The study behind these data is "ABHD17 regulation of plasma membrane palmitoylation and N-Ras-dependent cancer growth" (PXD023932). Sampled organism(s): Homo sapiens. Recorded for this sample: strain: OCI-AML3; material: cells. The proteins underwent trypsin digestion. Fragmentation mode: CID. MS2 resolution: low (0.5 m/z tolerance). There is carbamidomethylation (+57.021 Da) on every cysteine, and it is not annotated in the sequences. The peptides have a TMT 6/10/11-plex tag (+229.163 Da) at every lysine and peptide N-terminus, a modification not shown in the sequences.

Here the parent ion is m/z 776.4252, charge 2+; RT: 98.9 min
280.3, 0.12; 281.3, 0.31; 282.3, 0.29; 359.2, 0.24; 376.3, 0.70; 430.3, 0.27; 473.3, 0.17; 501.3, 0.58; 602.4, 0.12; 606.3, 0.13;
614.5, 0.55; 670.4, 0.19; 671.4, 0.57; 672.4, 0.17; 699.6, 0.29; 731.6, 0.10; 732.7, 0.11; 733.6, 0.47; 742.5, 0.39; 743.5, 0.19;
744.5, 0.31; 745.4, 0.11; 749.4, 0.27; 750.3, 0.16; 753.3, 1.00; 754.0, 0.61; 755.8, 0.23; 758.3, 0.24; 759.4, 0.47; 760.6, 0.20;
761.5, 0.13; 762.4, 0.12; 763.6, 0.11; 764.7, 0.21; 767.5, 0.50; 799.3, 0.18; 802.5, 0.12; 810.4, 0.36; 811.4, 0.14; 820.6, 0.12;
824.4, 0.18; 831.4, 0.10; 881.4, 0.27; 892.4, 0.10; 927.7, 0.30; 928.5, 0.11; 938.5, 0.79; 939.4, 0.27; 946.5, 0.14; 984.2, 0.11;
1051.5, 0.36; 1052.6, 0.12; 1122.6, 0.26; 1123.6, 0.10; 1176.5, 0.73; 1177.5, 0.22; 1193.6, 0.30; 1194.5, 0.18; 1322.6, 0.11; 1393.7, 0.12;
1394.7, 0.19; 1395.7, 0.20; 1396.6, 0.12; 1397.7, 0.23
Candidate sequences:
  EAALGAGFS[+27.9949]DK (prob. 90%)
Modified residues: formylation on S9 | Matched intensity: 58% | Backbone bonds with an ion: 9 of 10 | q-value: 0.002 | Protein match: Trifunctional enzyme subunit beta, mitochondrial (HADHB, P55084) | Organism: Homo sapiens | Precursor neutral mass: 1550.836 Da
Fragment matches:
753.3,y4
938.5,y7
1176.5,b10
376.3,y1
501.3,b3
671.4,b5
614.5,b4
767.5,prec-H2O++
742.5,b6
1051.5,y8
810.4,y5
1193.6,y10
881.4,y6
939.4,y7 iso1
430.3,b2
1122.6,y9
359.2,b1
1177.5,b10 iso1
743.5,b6 iso1
1194.5,y10 iso1
799.3,b7
672.4,b5 iso1
473.3,a3 or y2-H2O
946.5,b8
811.4,y5 iso1
606.3,y3
1052.6,y8 iso1
1123.6,y9 iso1